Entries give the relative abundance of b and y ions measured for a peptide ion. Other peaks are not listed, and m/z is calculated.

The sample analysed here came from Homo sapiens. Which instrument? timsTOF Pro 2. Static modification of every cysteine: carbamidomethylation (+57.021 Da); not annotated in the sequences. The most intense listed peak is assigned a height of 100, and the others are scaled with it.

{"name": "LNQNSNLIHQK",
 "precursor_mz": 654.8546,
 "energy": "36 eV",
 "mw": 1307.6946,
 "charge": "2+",
 "mz": [1195.618, 1162.596, 1081.575, 953.516, 897.479, 839.473, 784.395, 752.441, 638.398, 525.314, 412.230, 356.193, 275.171],
 "intensity": [31, 33, 59, 35, 30, 56, 37, 13, 35, 29, 100, 52, 8],
 "ion": ["y10", "b10", "y9", "y8", "b8", "y7", "b7", "y6", "y5", "y4", "y3", "b3", "y2"]}

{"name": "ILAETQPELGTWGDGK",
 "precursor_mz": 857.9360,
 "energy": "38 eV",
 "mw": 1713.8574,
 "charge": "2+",
 "mz": [1488.697, 1417.659, 1288.617, 1187.569, 1059.510, 1052.562, 995.541, 962.458, 882.457, 833.415, 753.414, 720.331, 663.310, 656.361, 562.262, 528.303, 427.255, 376.183, 319.161, 298.213, 227.175],
 "intensity": [25, 6, 66, 30, 100, 25, 13, 32, 34, 39, 36, 37, 39, 36, 54, 25, 27, 45, 62, 41, 68],
 "ion": ["y14", "y13", "y12", "y11", "y10", "b10", "b9", "y9", "b8", "y8", "b7", "y7", "y6", "b6", "y5", "b5", "b4", "y4", "y3", "b3", "b2"]}

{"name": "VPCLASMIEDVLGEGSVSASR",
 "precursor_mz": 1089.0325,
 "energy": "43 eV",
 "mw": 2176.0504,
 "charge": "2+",
 "mz": [1305.628, 1176.585, 962.490, 872.437, 849.406, 541.280, 519.289],
 "intensity": [56, 40, 100, 51, 40, 12, 94],
 "ion": ["y13", "y12", "y10", "b8", "y9", "b5", "y5"]}

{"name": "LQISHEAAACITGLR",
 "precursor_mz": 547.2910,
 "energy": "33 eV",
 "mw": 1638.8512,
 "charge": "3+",
 "mz": [1061.541, 932.498, 921.479, 861.461, 850.442, 790.424, 779.405, 763.891, 719.387, 708.367, 643.320, 599.804, 579.325, 559.356, 446.272, 345.224, 290.166],
 "intensity": [17, 21, 32, 65, 56, 36, 46, 100, 52, 73, 75, 91, 8, 43, 93, 77, 90],
 "ion": ["y10", "y9", "b9", "y8", "b8", "y7", "b7", "y14^2+", "y6", "b6", "y12^2+", "y11^2+", "b5", "y5", "y4", "y3", "b5^2+"]}

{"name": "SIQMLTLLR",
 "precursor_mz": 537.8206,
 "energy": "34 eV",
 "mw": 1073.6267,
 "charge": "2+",
 "mz": [987.602, 874.518, 746.459, 615.419, 502.335, 460.222, 401.287],
 "intensity": [29, 54, 100, 69, 65, 87, 63],
 "ion": ["y8", "y7", "y6", "y5", "y4", "b4", "y3"]}

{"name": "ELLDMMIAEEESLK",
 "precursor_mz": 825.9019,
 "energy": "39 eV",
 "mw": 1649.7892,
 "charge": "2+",
 "mz": [1408.670, 1295.586, 1180.559, 1049.518, 1046.490, 918.478, 805.394, 734.357, 733.326, 605.314, 476.271, 471.245, 356.218],
 "intensity": [46, 58, 55, 87, 53, 58, 99, 42, 98, 49, 100, 67, 96],
 "ion": ["y12", "y11", "y10", "y9", "b9", "y8", "y7", "y6", "b6", "y5", "y4", "b4", "b3"]}

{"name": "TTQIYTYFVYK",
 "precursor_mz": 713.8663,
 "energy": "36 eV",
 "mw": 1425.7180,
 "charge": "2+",
 "mz": [1224.630, 1096.571, 983.487, 820.424, 719.376, 708.356, 607.309, 556.313, 444.245, 331.161, 203.103],
 "intensity": [56, 45, 64, 82, 76, 46, 56, 24, 64, 52, 100],
 "ion": ["y9", "y8", "y7", "y6", "y5", "b6", "b5", "y4", "b4", "b3", "b2"]}

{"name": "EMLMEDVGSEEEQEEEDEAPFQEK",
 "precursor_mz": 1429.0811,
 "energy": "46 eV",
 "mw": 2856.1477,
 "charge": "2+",
 "mz": [1507.593, 1121.449, 992.406, 963.442, 719.372, 648.335],
 "intensity": [36, 84, 66, 43, 100, 34],
 "ion": ["b13", "b10", "b9", "y8", "y6", "y5"]}

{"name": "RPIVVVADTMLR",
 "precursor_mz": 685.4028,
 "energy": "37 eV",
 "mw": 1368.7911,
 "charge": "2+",
 "mz": [1213.697, 1082.603, 1003.560, 951.562, 904.492, 850.515, 664.450, 635.318, 520.291, 419.243],
 "intensity": [31, 70, 69, 40, 72, 100, 11, 56, 40, 92],
 "ion": ["y11", "b10", "y9", "b9", "y8", "b8", "b6", "y5", "y4", "y3"]}

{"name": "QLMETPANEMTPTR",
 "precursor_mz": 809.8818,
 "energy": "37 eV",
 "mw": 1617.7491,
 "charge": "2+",
 "mz": [1490.698, 1377.614, 1246.573, 1246.544, 1145.497, 1117.531, 1016.483, 1014.456, 919.430, 885.413, 848.393, 771.371, 734.350, 605.308, 603.281, 502.233, 474.267, 373.219, 373.190, 242.150],
 "intensity": [11, 36, 24, 16, 12, 47, 100, 11, 34, 8, 26, 3, 22, 52, 52, 32, 33, 29, 43, 19],
 "ion": ["y13", "y12", "y11", "b11", "b10", "y10", "y9", "b9", "y8", "b8", "y7", "b7", "y6", "y5", "b5", "b4", "y4", "y3", "b3", "b2"]}

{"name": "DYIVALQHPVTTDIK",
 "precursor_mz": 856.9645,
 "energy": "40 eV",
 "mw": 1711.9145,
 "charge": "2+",
 "mz": [1453.732, 1338.705, 1321.747, 1222.679, 1151.642, 1136.610, 1038.558, 1037.542, 940.489, 910.499, 803.430, 773.440, 676.388, 675.371, 577.319, 562.287, 491.250, 476.271, 392.182, 375.224, 279.098, 260.197],
 "intensity": [7, 8, 8, 59, 35, 27, 59, 31, 35, 53, 19, 32, 20, 58, 26, 42, 44, 45, 51, 67, 100, 47],
 "ion": ["b13", "b12", "y12", "y11", "y10", "b10", "y9", "b9", "b8", "y8", "b7", "y7", "y6", "b6", "y5", "b5", "b4", "y4", "b3", "y3", "b2", "y2"]}

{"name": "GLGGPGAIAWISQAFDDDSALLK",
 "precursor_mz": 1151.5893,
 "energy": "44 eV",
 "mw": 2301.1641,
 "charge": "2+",
 "mz": [1679.828, 1608.790, 1309.627, 1222.595, 1094.536, 1023.499, 993.552, 880.468, 876.431, 761.404, 694.388, 646.377, 623.351, 510.267, 373.281],
 "intensity": [17, 10, 33, 19, 9, 17, 46, 68, 52, 57, 100, 23, 95, 98, 91],
 "ion": ["y15", "y14", "y12", "y11", "y10", "y9", "b11", "b10", "y8", "y7", "b9", "y6", "b8", "b7", "y3"]}

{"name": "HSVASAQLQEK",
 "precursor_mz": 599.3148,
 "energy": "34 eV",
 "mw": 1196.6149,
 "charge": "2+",
 "mz": [1060.563, 973.531, 874.463, 803.426, 794.416, 681.331, 482.236, 404.214, 276.155],
 "intensity": [71, 33, 50, 41, 24, 49, 19, 31, 100],
 "ion": ["y10", "y9", "y8", "y7", "b8", "b7", "b5", "y3", "y2"]}

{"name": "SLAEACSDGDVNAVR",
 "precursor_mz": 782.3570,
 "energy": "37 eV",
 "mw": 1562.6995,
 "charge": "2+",
 "mz": [1363.591, 1292.554, 1163.511, 1092.474, 1006.378, 932.443, 845.411, 834.330, 730.384, 558.336, 472.240, 459.267, 401.203, 272.160],
 "intensity": [8, 24, 52, 29, 43, 43, 57, 58, 32, 65, 25, 38, 39, 100],
 "ion": ["y13", "y12", "y11", "y10", "b10", "y9", "y8", "b8", "y7", "y5", "b5", "y4", "b4", "b3"]}